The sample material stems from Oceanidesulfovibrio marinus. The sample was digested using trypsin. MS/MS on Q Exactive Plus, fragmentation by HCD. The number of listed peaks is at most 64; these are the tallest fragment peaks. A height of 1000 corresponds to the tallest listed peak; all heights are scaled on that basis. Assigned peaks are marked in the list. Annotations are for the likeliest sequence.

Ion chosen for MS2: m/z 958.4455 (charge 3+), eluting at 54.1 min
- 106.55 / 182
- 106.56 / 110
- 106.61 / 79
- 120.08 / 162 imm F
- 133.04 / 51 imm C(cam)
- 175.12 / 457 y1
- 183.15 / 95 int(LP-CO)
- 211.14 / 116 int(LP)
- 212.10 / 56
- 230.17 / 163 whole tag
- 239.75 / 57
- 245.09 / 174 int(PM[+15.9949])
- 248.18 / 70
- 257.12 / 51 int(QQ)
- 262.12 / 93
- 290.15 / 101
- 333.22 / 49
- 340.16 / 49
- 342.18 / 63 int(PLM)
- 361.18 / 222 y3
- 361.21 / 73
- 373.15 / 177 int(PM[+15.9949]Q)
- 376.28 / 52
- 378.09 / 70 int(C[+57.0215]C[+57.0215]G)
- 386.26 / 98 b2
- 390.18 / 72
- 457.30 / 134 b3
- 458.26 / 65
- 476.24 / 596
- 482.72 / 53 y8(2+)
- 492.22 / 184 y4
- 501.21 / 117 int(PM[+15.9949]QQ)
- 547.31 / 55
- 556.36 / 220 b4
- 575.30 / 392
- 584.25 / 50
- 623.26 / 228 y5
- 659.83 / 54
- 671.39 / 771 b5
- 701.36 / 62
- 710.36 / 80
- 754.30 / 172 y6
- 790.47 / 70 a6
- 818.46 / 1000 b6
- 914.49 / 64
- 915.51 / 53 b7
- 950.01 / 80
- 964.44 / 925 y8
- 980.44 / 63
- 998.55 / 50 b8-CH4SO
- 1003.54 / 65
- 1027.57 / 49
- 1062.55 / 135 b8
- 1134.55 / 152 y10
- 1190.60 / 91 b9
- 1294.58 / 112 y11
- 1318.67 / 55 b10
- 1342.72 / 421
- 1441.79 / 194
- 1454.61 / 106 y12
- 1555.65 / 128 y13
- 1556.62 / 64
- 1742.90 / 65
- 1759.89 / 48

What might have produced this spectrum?
1. [+229.1629]-GVAVDFPM[+15.9949]QQTC[+57.0215]C[+57.0215]GLPLMMMGER | 99%
Probable co-eluting peptide: [+229.1629]-MDVPIEISITGIEDR [z=2] - 290.15 (y2); 476.24 (b2); 575.30 (b3); 914.49 (b6); 1003.54 (y9); 1027.57 (b7); 1342.72 (y12); 1441.79 (y13); 1742.90 (b14)